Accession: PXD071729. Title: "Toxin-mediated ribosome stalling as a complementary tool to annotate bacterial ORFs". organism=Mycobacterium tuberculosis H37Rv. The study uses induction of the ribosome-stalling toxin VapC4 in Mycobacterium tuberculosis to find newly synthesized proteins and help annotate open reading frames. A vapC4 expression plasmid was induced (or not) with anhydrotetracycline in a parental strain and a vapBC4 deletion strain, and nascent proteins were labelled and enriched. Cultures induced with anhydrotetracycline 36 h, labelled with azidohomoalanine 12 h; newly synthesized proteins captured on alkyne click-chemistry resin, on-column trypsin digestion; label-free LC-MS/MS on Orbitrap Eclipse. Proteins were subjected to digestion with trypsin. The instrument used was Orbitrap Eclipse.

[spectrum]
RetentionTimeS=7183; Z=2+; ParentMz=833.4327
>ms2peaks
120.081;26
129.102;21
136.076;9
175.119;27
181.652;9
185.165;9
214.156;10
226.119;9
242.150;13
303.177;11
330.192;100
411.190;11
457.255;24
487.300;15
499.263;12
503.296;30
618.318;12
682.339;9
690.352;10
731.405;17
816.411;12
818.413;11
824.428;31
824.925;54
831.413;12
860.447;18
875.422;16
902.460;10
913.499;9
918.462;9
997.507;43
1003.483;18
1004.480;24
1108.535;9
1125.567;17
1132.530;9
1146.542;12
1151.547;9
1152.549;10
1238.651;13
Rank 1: QLADLQHELDSLQR
Estimated confidence: 0.99
Modifications: none
Calculated monoisotopic mass: 1664.8482 Da
Mass error: +1.6 ppm
Intensity explained: 45%
Species: Mycobacterium tuberculosis
Measured neutral mass: 1664.851 Da
Order not fixed by the main ion series: Q1-L2, A3-D4, S11-L12
Assigned peaks: 824.925 -> p-NH3 2+, 997.507 -> y8, 824.428 -> p-H2O 2+, 503.296 -> y4, 175.119 -> y1, 860.447 -> y7, 731.405 -> y6, 1125.567 -> y9, 242.150 -> b2, 1238.651 -> y10, 1146.542 -> b10-NH3, 618.318 -> y5, 411.190 -> b4-NH3, 303.177 -> y2, 214.156 -> a2, 1108.535 -> y9-NH3